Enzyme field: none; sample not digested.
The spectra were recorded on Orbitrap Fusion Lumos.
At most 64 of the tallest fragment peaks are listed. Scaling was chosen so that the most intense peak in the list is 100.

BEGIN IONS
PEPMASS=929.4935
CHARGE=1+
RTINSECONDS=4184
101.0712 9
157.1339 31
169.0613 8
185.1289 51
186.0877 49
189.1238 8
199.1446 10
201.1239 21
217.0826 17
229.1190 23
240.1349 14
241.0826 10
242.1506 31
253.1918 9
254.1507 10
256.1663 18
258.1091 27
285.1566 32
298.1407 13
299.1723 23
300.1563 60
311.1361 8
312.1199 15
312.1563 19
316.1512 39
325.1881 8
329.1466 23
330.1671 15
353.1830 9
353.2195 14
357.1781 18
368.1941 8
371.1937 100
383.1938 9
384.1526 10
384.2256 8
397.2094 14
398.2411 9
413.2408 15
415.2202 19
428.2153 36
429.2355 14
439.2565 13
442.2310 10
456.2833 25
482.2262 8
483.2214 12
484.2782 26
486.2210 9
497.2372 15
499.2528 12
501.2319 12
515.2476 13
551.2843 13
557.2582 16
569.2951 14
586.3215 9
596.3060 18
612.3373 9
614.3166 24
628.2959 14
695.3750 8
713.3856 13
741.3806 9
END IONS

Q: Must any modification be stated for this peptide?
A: None to report.

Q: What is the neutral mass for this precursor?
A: Neutral mass: 928.486 Da; formula: (m/z − 1.00728) × 1.

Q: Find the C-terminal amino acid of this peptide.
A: V = valine.

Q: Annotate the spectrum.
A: 189.1238 y2; 185.1289 b2; 256.1663 b3; 371.1937 b4; 484.2782 b5; 612.3373 b6; 741.3806 b7; 300.1563 y3-H2O; 428.2153 y4-H2O; 353.1830 b4-H2O; 157.1339 a2; 456.2833 a5; 713.3856 a7; 311.1361 int(QEA-H2O); 329.1466 int(QEA); 357.1781 int(DLQ); 413.2408 int(LADL); 442.2310 int(LQEA); 486.2210 int(DLQE); 101.0712 imm(Q)

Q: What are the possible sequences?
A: ALADLQEAV (confidence 98%)

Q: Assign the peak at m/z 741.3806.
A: The peak at m/z 741.3806 belongs to b7, i.e. the first 7 residues (ALADLQE), charge 1+.

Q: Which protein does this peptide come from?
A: Protein TANC1 (TANC1, Q9C0D5), residues 1389 to 1397.